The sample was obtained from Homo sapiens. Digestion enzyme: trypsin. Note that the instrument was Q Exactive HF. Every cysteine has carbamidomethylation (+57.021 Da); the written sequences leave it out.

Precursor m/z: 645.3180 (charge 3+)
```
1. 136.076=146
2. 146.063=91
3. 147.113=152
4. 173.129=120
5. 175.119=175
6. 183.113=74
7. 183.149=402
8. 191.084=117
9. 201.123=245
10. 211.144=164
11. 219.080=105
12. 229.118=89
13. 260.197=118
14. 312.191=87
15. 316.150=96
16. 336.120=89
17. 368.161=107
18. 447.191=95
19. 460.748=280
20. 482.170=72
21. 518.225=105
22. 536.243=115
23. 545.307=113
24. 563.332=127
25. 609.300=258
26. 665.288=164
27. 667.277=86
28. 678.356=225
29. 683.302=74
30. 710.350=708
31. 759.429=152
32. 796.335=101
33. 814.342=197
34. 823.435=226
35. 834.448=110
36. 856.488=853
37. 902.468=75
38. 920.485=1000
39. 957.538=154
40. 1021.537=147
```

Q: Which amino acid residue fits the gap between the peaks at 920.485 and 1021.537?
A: The match is threonine (T): gap 101.052, residue mass 101.048.

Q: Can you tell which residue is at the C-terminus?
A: Residue: arginine (R).

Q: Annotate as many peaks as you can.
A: 136.076 -> imm(Y); 173.129 -> int. SL-CO; 175.119 -> y1; 183.113 -> int. SL-H2O; 183.149 -> int. PL-CO; 191.084 -> a2; 201.123 -> int. SL; 211.144 -> int. PL; 219.080 -> b2; 229.118 -> int. LD; 312.191 -> int. TPL; 316.150 -> int. SLD; 336.120 -> int. DYG; 368.161 -> int. YGF; 447.191 -> b4; 460.748 -> y8++; 545.307 -> y5-CH4SO; 609.300 -> y5; 667.277 -> b6; 710.350 -> y6; 796.335 -> b7-H2O; 814.342 -> b7; 823.435 -> y7; 856.488 -> y8-CH4SO; 920.485 -> y8; 957.538 -> y9-CH4SO; 1021.537 -> y9

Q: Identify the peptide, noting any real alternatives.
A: MSLDYGFVTPLTSM[+15.9949]SIR
P(correct): 0.99
Other candidates: none in contention

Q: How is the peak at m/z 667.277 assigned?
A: The ion b6 gives the peak at m/z 667.277; it corresponds to the first 6 residues (MSLDYG), charge 1+.